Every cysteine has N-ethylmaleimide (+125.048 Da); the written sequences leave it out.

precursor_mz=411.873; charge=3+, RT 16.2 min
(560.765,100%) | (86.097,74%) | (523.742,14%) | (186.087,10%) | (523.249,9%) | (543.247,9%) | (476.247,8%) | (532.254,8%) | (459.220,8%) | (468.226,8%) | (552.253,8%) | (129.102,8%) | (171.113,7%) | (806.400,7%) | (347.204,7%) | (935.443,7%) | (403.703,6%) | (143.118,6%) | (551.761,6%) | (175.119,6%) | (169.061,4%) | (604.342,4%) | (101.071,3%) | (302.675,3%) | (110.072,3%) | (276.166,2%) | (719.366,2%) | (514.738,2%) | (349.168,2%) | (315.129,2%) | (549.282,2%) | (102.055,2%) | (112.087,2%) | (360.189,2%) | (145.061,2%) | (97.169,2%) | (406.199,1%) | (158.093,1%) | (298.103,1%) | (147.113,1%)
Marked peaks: y1 +R (175.119), y2 +T (276.166), y3 +A (347.204), y4 +E (476.247), y5 +K (604.342), y5^2 (302.675), y6 +D (719.366), y6^2 (360.189), y7 +S (806.400), y7^2 (403.703), y8 +E (935.443), y8^2 (468.226), y9^2 +Q (532.254), y10^2 +G (560.765), b2 +LG (171.113), y1-NH3 (158.093), y4-NH3 (459.220), y9-H2O^2 (523.249), y9-NH3^2 (523.742), y10-H2O^2 (551.761), y10-NH3^2 (552.253), a2 (143.118), p-NH3^3 (406.199), int(GQ) (186.087), int(GQE) (315.129), immonium L/I (86.097), immonium Q (101.071), immonium E (102.055), immonium R-NH3 (112.087)
Candidates:
1. LGQESDKEATR (prob. 99%)
PTMs: none; Molecular formula: C49H84N16O21; Calculated mass: 1232.5997 Da; Matched intensity: 90%; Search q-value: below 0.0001; Protein's organism: Drosophila melanogaster

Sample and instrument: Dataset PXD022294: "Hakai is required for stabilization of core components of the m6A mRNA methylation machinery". Species of origin: Drosophila melanogaster. Experimental condition: strain: S2R+; material: cells; genotype: control knockdown (lacZ dsRNA). The proteins were cleaved with trypsin. Spectra from Q Exactive Plus, fragmentation method HCD.